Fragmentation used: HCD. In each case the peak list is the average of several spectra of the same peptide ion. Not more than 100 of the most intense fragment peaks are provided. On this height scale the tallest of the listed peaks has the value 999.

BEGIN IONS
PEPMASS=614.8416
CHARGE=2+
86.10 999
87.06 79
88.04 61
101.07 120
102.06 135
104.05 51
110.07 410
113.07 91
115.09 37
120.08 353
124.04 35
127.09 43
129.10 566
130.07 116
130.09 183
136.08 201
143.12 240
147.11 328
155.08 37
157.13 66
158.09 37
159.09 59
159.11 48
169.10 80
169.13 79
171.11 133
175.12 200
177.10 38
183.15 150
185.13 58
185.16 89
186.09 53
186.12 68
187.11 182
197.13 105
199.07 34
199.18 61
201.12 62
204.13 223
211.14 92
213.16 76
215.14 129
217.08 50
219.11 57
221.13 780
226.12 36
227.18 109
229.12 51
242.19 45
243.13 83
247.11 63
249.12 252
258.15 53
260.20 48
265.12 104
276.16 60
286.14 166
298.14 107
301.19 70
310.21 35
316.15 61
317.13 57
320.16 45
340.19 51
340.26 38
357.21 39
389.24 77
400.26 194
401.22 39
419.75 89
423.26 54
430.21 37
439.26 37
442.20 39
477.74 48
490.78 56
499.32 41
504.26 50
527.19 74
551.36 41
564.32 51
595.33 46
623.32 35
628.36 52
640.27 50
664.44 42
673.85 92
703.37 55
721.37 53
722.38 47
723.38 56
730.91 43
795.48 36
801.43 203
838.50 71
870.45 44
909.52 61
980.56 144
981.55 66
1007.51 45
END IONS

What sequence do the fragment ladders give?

Precursor m/z 614.8416, charge 2+, neutral mass 1227.669 Da.

The y ions, taken from the C-terminus, build up from water plus a proton (19.018):
y1 147.11: +128.09 = K
y2 260.20: +113.09 = L/I
y3 423.26: +163.06 = Y
y4 551.36: +128.10 = K
y5 664.44: +113.08 = L/I
y6 795.48: +131.04 = M
y7 909.52: +114.04 = N
y8 980.56: +71.04 = A
From the last y ion to the whole peptide (MH+): 248.12 = possibly F + T

b ladder (N-terminus first), start = proton (1.007):
b2 249.12: +248.11 = possibly F + T
b3 320.16: +71.04 = A

Putting the steps together: {248.11}ANMLKYLK. This is not a full sequence. Mass does not tell L from I, so L stands for either.

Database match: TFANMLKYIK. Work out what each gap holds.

Gap 248.11 -> TF (248.116)
Whole peptide: calculated 1227.669 Da, measured 1227.669.

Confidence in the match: 99%
Fragment annotation:
* 86.10 = imm(L/I)
* 87.06 = imm(N)
* 104.05 = imm(M)
* 120.08 = imm(F)
* 129.10 = y1-H2O
* 130.09 = y1-NH3
* 136.08 = imm(Y)
* 147.11 = y1
* 221.13 = a2
* 242.19 = y2-H2O
* 249.12 = b2
* 260.20 = y2
* 317.13 = internal ANM
* 320.16 = b3
* 423.26 = y3
* 430.21 = internal ANML
* 490.78 = y8++
* 551.36 = y4
* 564.32 = y9++
* 664.44 = y5
* 795.48 = y6
* 909.52 = y7
* 980.56 = y8
* 981.55 = y8 isotope